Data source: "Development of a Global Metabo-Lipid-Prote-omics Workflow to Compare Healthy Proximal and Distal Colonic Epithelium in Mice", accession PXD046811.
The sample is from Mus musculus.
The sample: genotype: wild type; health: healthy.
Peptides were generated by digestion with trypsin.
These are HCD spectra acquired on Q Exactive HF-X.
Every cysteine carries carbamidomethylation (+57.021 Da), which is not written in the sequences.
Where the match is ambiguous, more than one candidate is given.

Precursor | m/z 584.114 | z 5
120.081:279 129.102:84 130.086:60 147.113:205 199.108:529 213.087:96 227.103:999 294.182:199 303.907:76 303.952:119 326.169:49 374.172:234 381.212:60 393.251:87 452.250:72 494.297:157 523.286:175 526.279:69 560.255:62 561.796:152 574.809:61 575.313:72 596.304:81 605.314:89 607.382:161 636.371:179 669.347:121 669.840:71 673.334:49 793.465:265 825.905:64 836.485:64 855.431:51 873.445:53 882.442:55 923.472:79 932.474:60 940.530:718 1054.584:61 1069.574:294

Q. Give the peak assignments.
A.
147.113 y(1)
381.212 y(3)
452.250 y(4)
523.286 y(5)
636.371 y(6)
836.485 y(8)
1054.584 y(10)
526.279 b(9)(2+)
561.796 b(10)(2+)
605.314 b(11)(2+)
669.347 b(12)(2+)
825.905 b(15)(2+)
882.442 b(16)(2+)
129.102 y(1)-H2O
130.086 y(1)-NH3
596.304 b(11)-H2O(2+)
873.445 b(16)-H2O(2+)
923.472 b(17)-NH3(2+)
326.169 int PDI
120.081 imm. F

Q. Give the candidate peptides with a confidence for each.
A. {"KRGIHCAIDASQTPDIVFASILAAFSK": "98%"}

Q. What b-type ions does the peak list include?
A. b9, b10, b11, b12, b15 and b16.

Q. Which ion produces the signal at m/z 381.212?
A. For m/z 381.212, the assignment is y(3): the last 3 residues (FSK), charge 1+.

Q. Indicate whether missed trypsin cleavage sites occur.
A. Total missed: 2 (after K1 and R2).

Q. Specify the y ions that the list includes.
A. y1, y3, y4, y5, y6, y8 and y10.